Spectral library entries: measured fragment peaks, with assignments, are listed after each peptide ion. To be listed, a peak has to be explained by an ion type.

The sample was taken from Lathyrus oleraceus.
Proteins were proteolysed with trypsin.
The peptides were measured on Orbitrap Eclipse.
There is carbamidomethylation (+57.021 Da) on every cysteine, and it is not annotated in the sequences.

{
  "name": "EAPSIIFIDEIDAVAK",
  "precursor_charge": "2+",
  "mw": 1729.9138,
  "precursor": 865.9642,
  "peaks": [[1120.588, 100, "y10"], [280.166, 70, "int. PSI-H2O"], [974.521, 69, "y9 iso1"], [1233.672, 67, "y11"], [298.177, 65, "int. PSI"], [973.521, 58, "y9"], [860.436, 58, "y8"], [480.246, 45, "b5-H2O"], [411.261, 33, "int. PSII"], [367.162, 31, "b4-H2O"], [388.256, 27, "y4"], [503.283, 26, "y5"], [218.150, 25, "y2"], [558.329, 16, "int. PSIIF"], [173.092, 16, "a2"], [745.409, 16, "y7"], [498.257, 15, "b5"], [593.331, 13, "b6-H2O"], [616.366, 11, "y6"], [317.218, 11, "y3"], [201.087, 10, "b2"], [505.231, 10, "int. FIDE"], [280.130, 10, "b3-H2O"], [611.343, 10, "b6"], [385.173, 9, "b4"], [129.102, 8, "y1-H2O"], [147.112, 8, "y1"], [358.162, 8, "int. IDE"], [470.262, 7, "a5"], [183.076, 7, "b2-H2O"], [120.080, 7, "imm(F)"]]
}
Assignment confidence: 99%

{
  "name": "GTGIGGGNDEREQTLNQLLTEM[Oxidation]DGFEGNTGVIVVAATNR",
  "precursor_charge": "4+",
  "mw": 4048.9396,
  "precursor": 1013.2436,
  "peaks": [[631.354, 100, "y6"], [730.423, 96, "y7"], [843.507, 96, "y8"], [532.286, 82, "y5"], [999.595, 51, "y10"], [461.248, 49, "y4"], [390.210, 22, "y3"], [120.081, 21, "imm(F)"], [864.905, 19, "b17 2+ iso1"], [921.446, 19, "b18 2+ iso1"], [864.403, 16, "b17 2+"], [175.119, 16, "y1"], [920.943, 14, "b18 2+"], [1100.645, 14, "y11"], [942.578, 13, "y9"], [911.943, 11, "b18-H2O 2+"], [243.110, 10, "int. NQ"], [855.889, 10, "b17-NH3 2+"], [198.087, 10, "b3-H2O"], [977.477, 10, "b19 2+"], [185.165, 10, "int. VI-CO"], [968.980, 9, "b19-NH3 2+"], [912.432, 9, "b18-NH3 2+"], [1485.700, 9, "b15"], [289.162, 9, "y2"], [356.195, 8, "int. LNQ"], [1373.622, 7, "b14 iso1"], [1372.622, 7, "b14"], [855.406, 6, "b17-H2O 2+"], [216.098, 6, "b3"], [213.160, 6, "int. VI"], [425.218, 6, "b6-H2O"], [800.371, 6, "b16 2+"], [1354.598, 6, "b14-H2O"]]
}
Assignment confidence: 99%